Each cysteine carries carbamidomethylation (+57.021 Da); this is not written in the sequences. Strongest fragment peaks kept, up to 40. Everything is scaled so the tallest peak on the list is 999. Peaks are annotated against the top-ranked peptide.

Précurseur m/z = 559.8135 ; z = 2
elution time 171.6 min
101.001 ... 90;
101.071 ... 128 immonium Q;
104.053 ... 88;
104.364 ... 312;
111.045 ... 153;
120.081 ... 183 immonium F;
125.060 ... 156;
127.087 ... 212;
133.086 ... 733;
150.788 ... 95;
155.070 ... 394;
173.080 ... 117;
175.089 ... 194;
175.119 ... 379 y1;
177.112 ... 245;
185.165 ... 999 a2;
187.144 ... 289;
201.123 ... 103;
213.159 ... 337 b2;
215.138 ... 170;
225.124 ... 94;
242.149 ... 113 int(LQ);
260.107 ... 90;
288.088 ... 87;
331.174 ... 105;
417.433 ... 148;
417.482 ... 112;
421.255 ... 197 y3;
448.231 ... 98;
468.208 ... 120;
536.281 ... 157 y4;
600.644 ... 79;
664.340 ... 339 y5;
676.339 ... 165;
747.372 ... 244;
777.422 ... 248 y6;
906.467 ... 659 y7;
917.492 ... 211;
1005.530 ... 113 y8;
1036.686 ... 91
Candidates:
* IVELQDFVR	0.99
Modified residues: none
Chemical formula: C51H83N13O15
Calculated monoisotopic mass: 1117.6132 Da
Protein's organism: Bordetella bronchiseptica
Probable second peptide in the scan: AMGLAIDWSR (2+, m/z 560.28): b3 260.107, y3 448.231, y5 676.339, y6 747.372

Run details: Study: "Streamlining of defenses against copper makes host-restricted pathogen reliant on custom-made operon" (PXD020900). Sample origin: Bordetella bronchiseptica. French press lysis; ultracentrifugation into soluble and insoluble fractions; short SDS-PAGE stacking, one gel slice per sample, in-gel trypsin digestion; nanoLC C18 500 mm, 170 min gradient; Q Exactive HCD top-15 DDA. The sample: material: cells; medium: Stainer-Scholte medium. Enzyme used for proteolysis: trypsin. Source instrument: Q Exactive.